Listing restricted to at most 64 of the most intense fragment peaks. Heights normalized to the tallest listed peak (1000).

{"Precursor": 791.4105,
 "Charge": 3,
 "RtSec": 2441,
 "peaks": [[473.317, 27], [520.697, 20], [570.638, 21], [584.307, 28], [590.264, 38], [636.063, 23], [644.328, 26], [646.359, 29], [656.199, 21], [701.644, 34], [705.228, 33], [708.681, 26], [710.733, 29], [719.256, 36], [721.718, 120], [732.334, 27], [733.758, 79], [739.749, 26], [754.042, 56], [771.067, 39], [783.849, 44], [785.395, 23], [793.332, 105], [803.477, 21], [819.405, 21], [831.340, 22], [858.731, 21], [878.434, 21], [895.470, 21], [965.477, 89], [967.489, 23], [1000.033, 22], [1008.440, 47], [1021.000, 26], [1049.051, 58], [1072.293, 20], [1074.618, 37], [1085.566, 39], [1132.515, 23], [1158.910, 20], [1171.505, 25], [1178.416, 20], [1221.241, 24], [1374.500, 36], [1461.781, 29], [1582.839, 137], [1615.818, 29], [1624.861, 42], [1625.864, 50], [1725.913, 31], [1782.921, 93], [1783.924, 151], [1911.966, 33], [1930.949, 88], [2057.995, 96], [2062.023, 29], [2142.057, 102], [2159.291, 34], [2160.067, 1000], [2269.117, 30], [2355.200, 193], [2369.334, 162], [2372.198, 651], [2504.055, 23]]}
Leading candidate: LVTEM[Oxidation]GTYATQSALSSSRPTKK
Confidence: 90%
Not ruled out: none
Matched intensity: 53% | Bonds covered: 9 of 21 | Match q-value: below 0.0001 | Taxon: Homo sapiens | Measured neutral mass: 2371.210 Da
Peak identities:
y20	2160.07
precursor	2372.20
y17 13C	1783.92
y20-H2O	2142.06
y17	1782.92
y18²⁺	965.48
y15 13C	1625.86
y15	1624.86
y10	1074.62
y18-H2O	1911.97
y16	1725.91
y14	1461.78
y4	473.32
y19-H2O²⁺	1021.00
precursor-H2O³⁺	785.40
y7	803.48

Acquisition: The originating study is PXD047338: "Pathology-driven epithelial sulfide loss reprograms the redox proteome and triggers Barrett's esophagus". The sample was taken from Homo sapiens. Sample details: material: esophageal biopsy. Digestion: trypsin. Which instrument? timsTOF Pro 2.